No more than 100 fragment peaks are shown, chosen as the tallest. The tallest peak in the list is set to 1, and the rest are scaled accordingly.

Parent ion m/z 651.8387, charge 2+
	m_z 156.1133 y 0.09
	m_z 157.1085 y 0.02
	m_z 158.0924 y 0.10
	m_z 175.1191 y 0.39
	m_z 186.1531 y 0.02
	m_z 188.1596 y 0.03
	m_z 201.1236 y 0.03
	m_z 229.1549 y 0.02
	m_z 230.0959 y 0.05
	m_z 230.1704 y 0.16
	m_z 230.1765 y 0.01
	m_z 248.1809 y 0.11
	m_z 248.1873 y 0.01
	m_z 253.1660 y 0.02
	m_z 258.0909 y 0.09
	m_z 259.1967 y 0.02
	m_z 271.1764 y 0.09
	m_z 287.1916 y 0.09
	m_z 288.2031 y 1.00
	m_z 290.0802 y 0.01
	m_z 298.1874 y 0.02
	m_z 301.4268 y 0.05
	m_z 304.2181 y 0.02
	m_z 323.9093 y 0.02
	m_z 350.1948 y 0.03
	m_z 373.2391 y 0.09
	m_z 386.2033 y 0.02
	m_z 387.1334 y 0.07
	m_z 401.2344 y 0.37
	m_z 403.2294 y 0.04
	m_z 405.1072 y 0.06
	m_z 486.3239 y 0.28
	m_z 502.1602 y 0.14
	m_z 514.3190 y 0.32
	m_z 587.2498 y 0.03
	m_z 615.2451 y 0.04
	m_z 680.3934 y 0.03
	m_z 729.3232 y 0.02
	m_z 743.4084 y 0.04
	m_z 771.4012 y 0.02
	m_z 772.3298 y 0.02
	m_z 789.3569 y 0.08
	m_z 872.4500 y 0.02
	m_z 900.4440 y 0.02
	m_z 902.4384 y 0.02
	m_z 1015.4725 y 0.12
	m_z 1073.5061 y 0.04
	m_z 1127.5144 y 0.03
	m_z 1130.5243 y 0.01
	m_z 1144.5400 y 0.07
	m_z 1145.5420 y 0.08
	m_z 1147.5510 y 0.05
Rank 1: (tmt)-GNLPC(cam)EDLR
Match confidence: firm
Chemical formula: C51[13C]4H92N15[15N]O18S
Share of listed intensity explained: 82%
Cleavages seen: 7 of 8
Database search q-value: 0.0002
Protein match: Connector enhancer of kinase suppressor of ras 2 (Cnksr2, Q80YA9)
Position in protein: 368-376
Taxon: Mus musculus
Assigned peaks: 288.20: y2 | 175.12: y1 | 401.23: b2 | 514.32: b3 | 486.32: a3 | 230.17: tag ion | 502.16: internal PC(cam)ED | 1015.47: b7 | 158.09: y1-NH3 | 373.24: a2 | 271.18: y2-NH3 | 258.09: internal PC(cam) | 287.19: b1 | 789.36: y6 | 387.13: internal PC(cam)E | 405.11: internal C(cam)ED | 230.10: internal PC(cam)-CO | 403.23: y3 | 743.41: a5 | 615.25: internal PC(cam)EDL | 772.33: y6-NH3 | 259.20: a1 | 771.40: b5 | 386.20: y3-NH3 | 872.45: a6 | 900.44: b6 | 157.11: y1-H2O | 902.44: y7 | 290.08: internal C(cam)E

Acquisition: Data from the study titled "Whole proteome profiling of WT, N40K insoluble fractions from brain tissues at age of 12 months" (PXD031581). The sample under study is from Mus musculus. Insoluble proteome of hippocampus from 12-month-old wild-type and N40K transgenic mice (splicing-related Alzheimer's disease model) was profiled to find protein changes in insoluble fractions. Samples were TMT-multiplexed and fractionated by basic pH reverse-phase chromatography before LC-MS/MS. Conditions of this sample: run type: fraction series; material: hippocampus; time: 12 months of age; extract: RIPA-insoluble fraction (8 M urea, 2% SDS); tmt mix: wild type and N40K transgenic; fraction: 25. The proteins were cleaved with trypsin. The measurements used Q Exactive HF as the mass spectrometer and HCD for fragmentation.